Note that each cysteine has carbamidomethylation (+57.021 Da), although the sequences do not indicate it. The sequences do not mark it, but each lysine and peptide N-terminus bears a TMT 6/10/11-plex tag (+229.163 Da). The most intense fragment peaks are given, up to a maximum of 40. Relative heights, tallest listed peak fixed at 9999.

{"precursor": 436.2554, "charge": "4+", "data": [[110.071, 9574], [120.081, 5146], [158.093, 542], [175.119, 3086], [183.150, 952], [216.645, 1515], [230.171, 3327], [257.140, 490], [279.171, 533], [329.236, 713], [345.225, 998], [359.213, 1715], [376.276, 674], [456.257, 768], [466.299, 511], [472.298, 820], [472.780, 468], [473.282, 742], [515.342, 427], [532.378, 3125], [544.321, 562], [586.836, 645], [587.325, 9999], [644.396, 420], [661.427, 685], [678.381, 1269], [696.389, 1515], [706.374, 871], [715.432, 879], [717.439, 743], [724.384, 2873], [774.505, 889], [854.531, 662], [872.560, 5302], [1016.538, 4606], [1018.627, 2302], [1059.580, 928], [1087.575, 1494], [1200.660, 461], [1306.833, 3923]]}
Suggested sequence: ELDHFPLEKR
Probability: 99%
Alternatives: none close
Mods: only the fixed ones
Chemical formula: C74[13C]8H130N18[15N]2O21
Theoretical neutral mass: 1740.9928 Da
Explained intensity: 62%
Backbone bonds with an ion: 8 of 9
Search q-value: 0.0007
Protein: Ferrochelatase, mitochondrial (FECH, P22830)
Annotated peaks:
* 175.12 = y1
* 532.38 = y2
* 661.43 = y3
* 774.51 = y4
* 1018.63 = y6
* 359.21 = b1
* 472.30 = b2
* 587.33 = b3
* 724.38 = b4
* 158.09 = y1-NH3
* 644.40 = y3-NH3
* 854.53 = y5-NH3
* 706.37 = b4-H2O
* 696.39 = a4
* 110.07 = H immonium
* 120.08 = F immonium
* 230.17 = whole tag

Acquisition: Taxonomy: Homo sapiens. Sample conditions: strain: iPSC line with NKX2-1 GFP and SFTPC tdTomato reporters; material: iPSC-derived alveolar epithelial type 2 cells; genotype: doxycycline-inducible KRAS G12D in AAVS1; extract: whole proteome; tmt mix: doxycycline vs vehicle. The protein sample was treated with trypsin for digestion. Instrument: Q Exactive HF-X. Note that fragments of known charge are reported as if singly charged.